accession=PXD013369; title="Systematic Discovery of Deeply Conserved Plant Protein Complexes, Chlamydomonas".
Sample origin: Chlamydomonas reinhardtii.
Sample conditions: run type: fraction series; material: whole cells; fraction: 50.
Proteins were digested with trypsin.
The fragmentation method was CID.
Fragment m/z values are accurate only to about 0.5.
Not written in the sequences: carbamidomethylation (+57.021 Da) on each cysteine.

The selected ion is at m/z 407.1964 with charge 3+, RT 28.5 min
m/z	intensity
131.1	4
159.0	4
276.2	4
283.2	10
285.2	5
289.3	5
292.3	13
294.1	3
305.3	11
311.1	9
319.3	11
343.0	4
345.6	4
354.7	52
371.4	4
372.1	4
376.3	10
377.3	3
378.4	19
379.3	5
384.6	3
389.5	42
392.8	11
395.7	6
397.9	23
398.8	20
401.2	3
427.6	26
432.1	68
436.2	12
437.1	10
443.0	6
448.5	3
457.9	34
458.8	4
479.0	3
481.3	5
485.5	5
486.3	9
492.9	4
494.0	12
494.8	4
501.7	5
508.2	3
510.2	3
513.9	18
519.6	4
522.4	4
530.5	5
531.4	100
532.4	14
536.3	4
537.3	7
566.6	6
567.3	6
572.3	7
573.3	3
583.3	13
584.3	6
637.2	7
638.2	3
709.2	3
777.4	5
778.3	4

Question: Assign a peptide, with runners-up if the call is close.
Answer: SAFHGHFFNR
Posterior probability: 0.99

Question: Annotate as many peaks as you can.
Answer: {"b2": 159.0, "y2": 289.3, "y4^2": 292.3, "b6^2": 319.3, "y8^3": 354.7, "y9^3": 378.4, "y6^2": 389.5, "b7^2": 392.8, "y3": 436.2, "b4": 443.0, "y7^2": 457.9, "y8^2": 531.4, "y4": 583.3, "y4 isotope": 584.3, "b6": 637.2, "b6 isotope": 638.2, "y6": 777.4}

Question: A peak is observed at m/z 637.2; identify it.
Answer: The peak at m/z 637.2 comes from b6, that is, the first 6 residues (SAFHGH), charge 1+.